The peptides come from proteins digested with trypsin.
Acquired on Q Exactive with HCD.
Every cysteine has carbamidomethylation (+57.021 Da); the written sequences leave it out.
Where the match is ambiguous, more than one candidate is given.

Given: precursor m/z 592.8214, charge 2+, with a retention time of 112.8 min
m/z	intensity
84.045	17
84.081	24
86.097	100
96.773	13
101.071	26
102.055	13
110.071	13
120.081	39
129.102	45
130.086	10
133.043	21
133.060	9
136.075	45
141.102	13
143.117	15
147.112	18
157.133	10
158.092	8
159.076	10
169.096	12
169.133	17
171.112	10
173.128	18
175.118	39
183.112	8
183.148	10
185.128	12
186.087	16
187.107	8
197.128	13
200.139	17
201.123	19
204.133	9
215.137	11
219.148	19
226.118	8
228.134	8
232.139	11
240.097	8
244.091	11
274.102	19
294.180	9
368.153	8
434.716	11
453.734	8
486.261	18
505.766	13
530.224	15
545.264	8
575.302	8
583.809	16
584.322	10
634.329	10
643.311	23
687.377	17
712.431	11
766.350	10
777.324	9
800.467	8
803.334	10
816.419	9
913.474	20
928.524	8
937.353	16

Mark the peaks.
imm L/I (86.097), y1 (175.118), a1 (101.071), y6 (687.377), imm Q-NH3 (84.045), prec-H2O²⁺ (583.809), y2 (232.139), b2-NH3 (240.097), b3-NH3 (368.153), y8 (928.524), y1-NH3 (158.092), y7 (800.467)

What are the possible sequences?
QQQLQVLDGR - 98%

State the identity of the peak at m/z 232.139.
That peak, m/z 232.139, is y2: the last 2 residues (GR), charge 1+.

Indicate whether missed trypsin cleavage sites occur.
Missed sites: 0.

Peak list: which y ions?
y1, y2, y6, y7 and y8.

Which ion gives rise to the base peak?
The peak at m/z 86.097 is imm L/I: the immonium ion of leucine or isoleucine.